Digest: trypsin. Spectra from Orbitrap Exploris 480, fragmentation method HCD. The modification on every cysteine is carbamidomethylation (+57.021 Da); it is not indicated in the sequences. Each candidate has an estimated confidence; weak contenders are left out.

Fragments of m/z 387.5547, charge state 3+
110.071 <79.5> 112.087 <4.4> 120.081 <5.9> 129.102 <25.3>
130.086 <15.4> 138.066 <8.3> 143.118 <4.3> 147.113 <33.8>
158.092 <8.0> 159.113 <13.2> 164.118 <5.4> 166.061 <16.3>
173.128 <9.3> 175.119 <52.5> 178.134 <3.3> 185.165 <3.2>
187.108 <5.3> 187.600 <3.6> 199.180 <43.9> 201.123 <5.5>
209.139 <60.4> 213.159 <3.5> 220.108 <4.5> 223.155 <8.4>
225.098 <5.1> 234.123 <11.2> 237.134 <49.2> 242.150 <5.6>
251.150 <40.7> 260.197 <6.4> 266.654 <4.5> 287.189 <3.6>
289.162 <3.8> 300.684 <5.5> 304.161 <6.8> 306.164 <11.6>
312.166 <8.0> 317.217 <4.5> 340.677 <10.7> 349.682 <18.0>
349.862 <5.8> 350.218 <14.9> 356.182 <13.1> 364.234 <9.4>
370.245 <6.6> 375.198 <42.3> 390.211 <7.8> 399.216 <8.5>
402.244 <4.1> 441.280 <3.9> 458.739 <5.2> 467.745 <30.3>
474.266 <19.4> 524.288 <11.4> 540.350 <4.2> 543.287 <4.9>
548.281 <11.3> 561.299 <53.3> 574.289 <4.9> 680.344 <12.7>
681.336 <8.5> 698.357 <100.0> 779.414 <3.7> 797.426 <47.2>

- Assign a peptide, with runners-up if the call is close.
  LLHVHSVAER
Match confidence: confident, 99%

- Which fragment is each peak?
  110.071: immonium H
112.087: immonium R-NH3
158.092: y1-NH3
159.113: SV-CO internal
175.119: y1
187.108: SV internal
199.180: a2
209.139: HV-CO internal
223.155: LH-CO internal
225.098: HS internal
237.134: HV internal
251.150: LH internal
300.684: b5 2+
304.161: y2
312.166: y8 3+
340.677: y6-H2O 2+
349.682: y6 2+
349.862: y9 3+
350.218: LHV internal
364.234: b3
375.198: y3
390.211: y7-H2O 2+
399.216: y7 2+
458.739: y8-H2O 2+
467.745: y8 2+
474.266: y4
524.288: y9 2+
543.287: y5-H2O
561.299: y5
680.344: y6-H2O
681.336: y6-NH3
698.357: y6
779.414: y7-H2O
797.426: y7